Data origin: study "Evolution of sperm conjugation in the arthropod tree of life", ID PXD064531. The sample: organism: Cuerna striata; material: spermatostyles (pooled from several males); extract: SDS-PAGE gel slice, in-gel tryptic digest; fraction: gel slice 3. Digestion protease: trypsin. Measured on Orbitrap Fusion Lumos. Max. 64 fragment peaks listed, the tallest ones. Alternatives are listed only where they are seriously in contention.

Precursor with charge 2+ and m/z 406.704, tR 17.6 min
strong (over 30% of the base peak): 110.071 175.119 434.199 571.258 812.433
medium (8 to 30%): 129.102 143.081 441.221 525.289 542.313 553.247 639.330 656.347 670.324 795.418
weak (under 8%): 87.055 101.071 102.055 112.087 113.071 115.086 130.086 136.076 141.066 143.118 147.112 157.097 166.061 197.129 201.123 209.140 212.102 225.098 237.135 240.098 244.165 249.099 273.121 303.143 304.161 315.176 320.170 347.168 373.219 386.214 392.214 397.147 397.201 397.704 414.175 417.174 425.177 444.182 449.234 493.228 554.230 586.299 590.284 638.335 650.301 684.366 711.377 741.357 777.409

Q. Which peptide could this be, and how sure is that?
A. {"AAVHSGDR": "99%"}

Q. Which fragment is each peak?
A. 175.119 [y1 +R]; 347.168 [y3 +GD]; 434.199 [y4 +S]; 571.258 [y5 +H]; 670.324 [y6 +V]; 741.357 [y7 +A]; 143.081 [b2 +AA]; 273.121 [y2-NH3]; 417.174 [y4-NH3]; 553.247 [y5-H2O]; 554.230 [y5-NH3]; 115.086 [a2]; 209.140 [VH-CO internal]; 225.098 [HS internal]; 237.135 [VH internal]; 397.147 [HSGD internal]; 110.071 [H immonium]; 112.087 [R-NH3 immonium]

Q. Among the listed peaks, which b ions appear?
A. b2.

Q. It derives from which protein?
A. Cytosol aminopeptidase (g.25466, A0A1B6F785, Cuerna arida), residues 445 to 452 (other genes whose proteins hold it: 1).